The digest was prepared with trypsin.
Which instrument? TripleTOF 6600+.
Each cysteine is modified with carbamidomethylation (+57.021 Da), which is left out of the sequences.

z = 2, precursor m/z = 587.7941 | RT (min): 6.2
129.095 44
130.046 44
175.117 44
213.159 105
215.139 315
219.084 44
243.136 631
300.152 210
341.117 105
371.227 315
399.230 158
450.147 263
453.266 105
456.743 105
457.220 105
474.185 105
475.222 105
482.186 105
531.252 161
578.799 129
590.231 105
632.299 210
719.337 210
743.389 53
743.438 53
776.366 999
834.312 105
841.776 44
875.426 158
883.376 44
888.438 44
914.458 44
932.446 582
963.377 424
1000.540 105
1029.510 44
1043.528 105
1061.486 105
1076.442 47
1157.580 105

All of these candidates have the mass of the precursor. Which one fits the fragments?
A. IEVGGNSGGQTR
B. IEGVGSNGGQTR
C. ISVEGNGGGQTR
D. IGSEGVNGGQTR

It is B, IEGVGSNGGQTR. The b and y ions that match come to 8 for A, 11 for B, 3 for C and 4 for D.

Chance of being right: 99%
Assignments:
y1	175.117
a2	215.139
b2	243.136
b3	300.152
a4	371.227
b4	399.230
y11++	531.252
prec-H2O++	578.799
y6	632.299
y7	719.337
y8	776.366
y9	875.426
y10-H2O	914.458
y10	932.446
y11	1061.486